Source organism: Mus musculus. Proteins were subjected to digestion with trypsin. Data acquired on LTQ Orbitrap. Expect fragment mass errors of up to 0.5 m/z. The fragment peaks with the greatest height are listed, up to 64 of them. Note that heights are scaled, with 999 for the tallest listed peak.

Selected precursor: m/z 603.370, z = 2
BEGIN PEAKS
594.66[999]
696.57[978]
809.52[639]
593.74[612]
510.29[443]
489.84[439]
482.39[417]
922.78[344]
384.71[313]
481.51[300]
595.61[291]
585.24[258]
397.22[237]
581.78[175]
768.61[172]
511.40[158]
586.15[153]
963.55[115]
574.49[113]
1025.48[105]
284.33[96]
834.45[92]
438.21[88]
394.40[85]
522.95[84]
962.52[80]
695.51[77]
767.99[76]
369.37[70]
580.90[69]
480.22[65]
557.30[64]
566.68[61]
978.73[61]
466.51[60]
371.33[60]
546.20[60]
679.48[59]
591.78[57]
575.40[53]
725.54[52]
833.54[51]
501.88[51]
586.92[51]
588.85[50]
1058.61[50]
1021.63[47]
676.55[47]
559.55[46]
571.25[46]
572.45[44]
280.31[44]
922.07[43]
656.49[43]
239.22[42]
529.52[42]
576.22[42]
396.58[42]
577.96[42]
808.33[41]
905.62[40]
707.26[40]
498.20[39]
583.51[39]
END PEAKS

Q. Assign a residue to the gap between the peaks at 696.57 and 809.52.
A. A residue mass of 113.08, that of leucine or isoleucine (L/I), matches the observed gap of 112.95.

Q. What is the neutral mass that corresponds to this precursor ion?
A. First m/z − 1.00728, then × 2: 1204.725 Da.

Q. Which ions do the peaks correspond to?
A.
280.31 y2
394.40 y3
481.51 y4
696.57 y6
809.52 y7
922.78 y8
1021.63 y9
284.33 b3
397.22 b4
510.29 b5
725.54 b7
1025.48 b10
679.48 y6-17
905.62 y8-17
369.37 a4
583.51 a6
594.66 prec-18^2+
511.40 b5 M+1

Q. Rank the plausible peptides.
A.
1) LAVLITNSNVR(+6) 99%

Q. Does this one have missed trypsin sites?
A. No, none.

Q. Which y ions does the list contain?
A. y2, y3, y4, y6, y7, y8 and y9.

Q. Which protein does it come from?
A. Galactokinase (Galk1, Q9R0N0), residues 218 to 228.

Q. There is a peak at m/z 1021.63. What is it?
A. The m/z 1021.63 peak is y9, meaning the last 9 residues (VLITNSNVR), charge 1+.